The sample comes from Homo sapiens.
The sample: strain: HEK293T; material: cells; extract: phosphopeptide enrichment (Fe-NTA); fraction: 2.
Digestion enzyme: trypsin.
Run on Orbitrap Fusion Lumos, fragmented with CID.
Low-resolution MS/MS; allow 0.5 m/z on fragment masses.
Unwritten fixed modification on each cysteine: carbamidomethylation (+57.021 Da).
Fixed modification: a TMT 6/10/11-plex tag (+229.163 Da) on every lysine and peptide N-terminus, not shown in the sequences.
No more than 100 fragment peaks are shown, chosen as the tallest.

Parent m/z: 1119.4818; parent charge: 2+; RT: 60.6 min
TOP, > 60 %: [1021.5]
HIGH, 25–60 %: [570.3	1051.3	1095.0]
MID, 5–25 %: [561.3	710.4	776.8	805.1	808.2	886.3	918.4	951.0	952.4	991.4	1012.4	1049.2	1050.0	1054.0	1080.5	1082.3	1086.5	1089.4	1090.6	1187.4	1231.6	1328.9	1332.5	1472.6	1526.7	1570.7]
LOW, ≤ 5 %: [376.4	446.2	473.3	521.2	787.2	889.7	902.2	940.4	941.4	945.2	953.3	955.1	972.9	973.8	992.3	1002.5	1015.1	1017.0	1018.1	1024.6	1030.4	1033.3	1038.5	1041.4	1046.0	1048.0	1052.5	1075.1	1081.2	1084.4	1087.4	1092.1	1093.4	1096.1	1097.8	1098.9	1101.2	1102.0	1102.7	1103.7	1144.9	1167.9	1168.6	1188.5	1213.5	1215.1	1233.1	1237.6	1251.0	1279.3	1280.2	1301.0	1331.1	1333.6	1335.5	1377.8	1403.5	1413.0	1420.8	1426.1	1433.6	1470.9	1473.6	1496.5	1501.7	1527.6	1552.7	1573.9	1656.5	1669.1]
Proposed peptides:
  TDDEDFVPS[Phospho]DAS[Phospho]PPK	very high, 99%
PTMs: phosphorylation on S9 and phosphorylation on S12; Monoisotopic mass: 2236.9584 Da; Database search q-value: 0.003; From protein: DNA topoisomerase 2-alpha (TOP2A, P11388); Location: 1343-1357; Neutral mass: 2236.949 Da
Peak assignments:
y2: 473.3
y3: 570.3
y5: 808.2
y8: 1187.4
y10: 1433.6
b2: 446.2
b3: 561.3
b5: 805.1
b6: 952.4
b7: 1051.3
y5-H3PO4: 710.4
y8-H3PO4: 1089.4
y10-H3PO4: 1335.5
b5-H2O: 787.2
b7-H2O: 1033.3
b10-H3PO4: 1332.5
b11-H3PO4: 1403.5
b12-H3PO4: 1570.7
b6 iso1: 953.3
b7 iso1: 1052.5
y8-H3PO4 iso1: 1090.6
b10-H3PO4 iso1: 1333.6